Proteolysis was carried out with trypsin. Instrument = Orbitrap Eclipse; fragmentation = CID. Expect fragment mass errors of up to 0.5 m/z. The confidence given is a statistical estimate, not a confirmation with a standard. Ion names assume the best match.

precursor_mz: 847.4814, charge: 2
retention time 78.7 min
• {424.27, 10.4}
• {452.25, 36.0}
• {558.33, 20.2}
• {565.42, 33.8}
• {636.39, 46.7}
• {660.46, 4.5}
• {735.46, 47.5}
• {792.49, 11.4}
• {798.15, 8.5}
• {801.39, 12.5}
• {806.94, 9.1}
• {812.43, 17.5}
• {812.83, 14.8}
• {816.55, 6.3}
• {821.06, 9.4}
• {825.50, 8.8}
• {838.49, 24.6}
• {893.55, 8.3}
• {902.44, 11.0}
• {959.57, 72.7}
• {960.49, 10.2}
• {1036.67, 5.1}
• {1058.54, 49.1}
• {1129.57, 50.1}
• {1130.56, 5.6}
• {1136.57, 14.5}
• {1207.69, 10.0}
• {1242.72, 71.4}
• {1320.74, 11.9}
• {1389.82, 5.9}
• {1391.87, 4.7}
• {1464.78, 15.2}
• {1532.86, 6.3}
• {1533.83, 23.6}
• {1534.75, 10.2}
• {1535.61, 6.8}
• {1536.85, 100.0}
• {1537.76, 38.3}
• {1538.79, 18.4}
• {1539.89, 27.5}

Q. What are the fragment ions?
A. 558.33 (y6) | 801.39 (y9) | 902.44 (y10) | 959.57 (y11) | 1058.54 (y12) | 1129.57 (y13) | 1242.72 (y14) | 452.25 (b1) | 636.39 (b3) | 735.46 (b4) | 792.49 (b5) | 893.55 (b6) | 1136.57 (b9) | 1207.69 (b10) | 1320.74 (b11) | 1391.87 (b12) | 424.27 (a1) | 565.42 (b2 or y13^2+) | 838.49 (prec-18^2+) | 960.49 (y11 M+1) | 1130.56 (y13 M+1)

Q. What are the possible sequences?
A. (tmtpro)-FLAVGTGGEALAGAR
Estimated probability: 99%
Next best: none close

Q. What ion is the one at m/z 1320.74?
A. The peak at m/z 1320.74 is assigned to b11, which represents the first 11 residues (FLAVGTGGEAL), charge 1+.

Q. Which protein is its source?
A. Broad-specificity linear acyl-CoA dehydrogenase FadE5 (KY5_4145c, A0A291QCH4), residues 478 to 492.